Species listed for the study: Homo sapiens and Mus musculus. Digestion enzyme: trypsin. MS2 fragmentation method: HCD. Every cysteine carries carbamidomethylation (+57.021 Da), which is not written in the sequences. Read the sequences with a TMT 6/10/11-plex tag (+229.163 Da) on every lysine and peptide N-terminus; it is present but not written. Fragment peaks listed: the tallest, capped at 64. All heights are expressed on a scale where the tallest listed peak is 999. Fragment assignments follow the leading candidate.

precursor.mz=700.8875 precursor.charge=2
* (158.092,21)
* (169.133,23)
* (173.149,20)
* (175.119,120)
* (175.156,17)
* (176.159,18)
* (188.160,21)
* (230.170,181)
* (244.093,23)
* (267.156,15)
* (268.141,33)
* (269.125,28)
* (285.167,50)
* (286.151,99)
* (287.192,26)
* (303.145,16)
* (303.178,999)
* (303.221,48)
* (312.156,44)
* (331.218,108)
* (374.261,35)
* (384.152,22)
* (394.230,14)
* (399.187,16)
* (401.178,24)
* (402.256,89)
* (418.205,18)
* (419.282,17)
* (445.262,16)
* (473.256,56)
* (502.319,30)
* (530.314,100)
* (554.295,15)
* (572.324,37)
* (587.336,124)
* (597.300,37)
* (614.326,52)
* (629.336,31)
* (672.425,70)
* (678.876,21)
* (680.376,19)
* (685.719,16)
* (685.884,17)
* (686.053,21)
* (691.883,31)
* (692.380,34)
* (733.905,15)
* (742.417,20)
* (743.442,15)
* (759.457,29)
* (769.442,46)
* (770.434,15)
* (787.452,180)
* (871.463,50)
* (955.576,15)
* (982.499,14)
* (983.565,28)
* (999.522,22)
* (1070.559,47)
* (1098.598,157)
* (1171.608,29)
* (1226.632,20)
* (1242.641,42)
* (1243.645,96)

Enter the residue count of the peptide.
A total of 11 residues.

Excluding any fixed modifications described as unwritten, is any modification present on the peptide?
No modification to report.

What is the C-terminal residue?
It is arginine (R).

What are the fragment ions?
y_1 = 175.119; y_2 = 303.178; y_3 = 418.205; y_5 = 614.326; y_8 = 871.463; y_9 = 999.522; y_10 = 1070.559; b_1 = 331.218; b_2 = 402.256; b_3 = 530.314; b_4 = 587.336; b_6 = 787.452; b_8 = 983.565; b_9 = 1098.598; y_1-NH3 = 158.092; y_2-H2O = 285.167; y_2-NH3 = 286.151; y_3-NH3 = 401.178; y_5-NH3 = 597.300; y_9-NH3 = 982.499; b_6-H2O = 769.442; a_1 = 303.221; a_2 = 374.261; a_3 = 502.319; a_6 = 759.457; a_8 = 955.576; prec-H2O²⁺ = 691.883; prec-NH3²⁺ = 692.380; int(DQ) = 244.093; int(PVD) = 312.156; int(SPVD) = 399.187; whole tag = 230.170

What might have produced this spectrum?
TAQGLSPVDQR
P(correct): 99%